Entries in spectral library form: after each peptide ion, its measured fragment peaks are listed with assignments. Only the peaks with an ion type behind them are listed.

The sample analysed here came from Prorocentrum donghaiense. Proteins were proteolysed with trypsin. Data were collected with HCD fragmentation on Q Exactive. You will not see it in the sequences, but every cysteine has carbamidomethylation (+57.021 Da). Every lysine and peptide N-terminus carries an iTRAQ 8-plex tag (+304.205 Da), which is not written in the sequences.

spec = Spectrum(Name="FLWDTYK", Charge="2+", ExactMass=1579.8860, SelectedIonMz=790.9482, mzs=np.array([136.076, 159.092, 424.282, 451.318, 452.276, 537.368, 565.361, 614.383, 715.428, 830.458, 866.466, 1016.525, 1129.616]), intensities=np.array([11, 20, 23, 42, 100, 12, 47, 12, 22, 11, 25, 7, 8]), ion=["imm. Y", "imm. W", "a1", "y1", "b1", "a2", "b2", "y2", "y3", "y4", "b4", "y5", "y6"])
Confidence in the match: 0.99

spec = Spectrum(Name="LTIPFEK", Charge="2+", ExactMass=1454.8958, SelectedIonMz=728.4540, mzs=np.array([102.055, 305.210, 374.172, 390.299, 418.293, 451.315, 501.331, 519.345, 580.358, 604.428, 614.415, 632.426, 824.478, 1038.608]), intensities=np.array([10, 60, 17, 14, 83, 100, 62, 54, 13, 14, 28, 44, 92, 13]), ion=["imm. E", "cleaved tag", "int PFE", "a1", "b1", "y1", "b2-18", "b2", "y2", "a3", "b3-18", "b3", "y4", "y6"])
Confidence in the match: 0.90

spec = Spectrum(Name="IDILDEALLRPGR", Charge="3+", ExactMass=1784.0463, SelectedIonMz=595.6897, mzs=np.array([102.055, 112.087, 175.119, 312.164, 329.193, 391.754, 418.293, 456.274, 505.326, 533.321, 570.327, 581.353, 618.405, 626.870, 646.408, 874.513, 1009.542]), intensities=np.array([27, 24, 83, 22, 69, 33, 68, 85, 59, 100, 20, 32, 26, 56, 31, 28, 22]), ion=["imm. E", "imm. R-17", "y1", "y3-17", "y3", "y7^2+", "b1", "y8^2+", "a2", "b2", "y10^2+", "y5-17", "a3", "y11^2+", "b3", "b5", "y9-17"])
Confidence in the match: 0.99

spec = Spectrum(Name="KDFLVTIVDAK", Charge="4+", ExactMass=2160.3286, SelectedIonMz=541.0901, mzs=np.array([159.077, 187.072, 187.108, 187.143, 215.103, 215.140, 305.211, 369.258, 426.772, 451.316, 500.306, 522.353, 556.849, 606.382, 637.380, 647.901, 656.907, 713.447, 736.451]), intensities=np.array([15, 4, 5, 15, 10, 7, 16, 14, 98, 66, 100, 45, 95, 42, 50, 88, 19, 4, 18]), ion=["int DA-28", "int DA", "int VD-28", "int TI-28", "int VD", "int TI", "cleaved tag", "b1^2+", "b2^2+", "y1", "b3^2+", "y2", "b4^2+", "b5^2+", "y3", "b6-18^2+", "b6^2+", "b7^2+", "y4"])
Confidence in the match: 0.99

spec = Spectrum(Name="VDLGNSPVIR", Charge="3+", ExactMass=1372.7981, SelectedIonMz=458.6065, mzs=np.array([112.087, 157.097, 158.092, 169.133, 172.071, 175.119, 185.091, 197.128, 242.666, 271.175, 288.202, 305.211, 376.285, 387.271, 404.277, 467.296, 484.323, 519.305, 571.355, 632.390, 668.373, 685.396, 689.408, 725.394, 742.418]), intensities=np.array([3, 6, 9, 13, 6, 46, 3, 16, 16, 11, 13, 24, 6, 16, 37, 8, 52, 100, 19, 3, 3, 11, 9, 16, 23]), ion=["imm. R-17", "int SP-28", "y1-17", "int PV-28", "int GN", "y1", "int SP", "int PV", "y4^2+", "y2-17", "y2", "cleaved tag", "a1", "y3", "b1", "y4-17", "y4", "b2", "y5", "b3", "y6-17", "y6", "b4", "y7-17", "y7"])
Confidence in the match: 0.99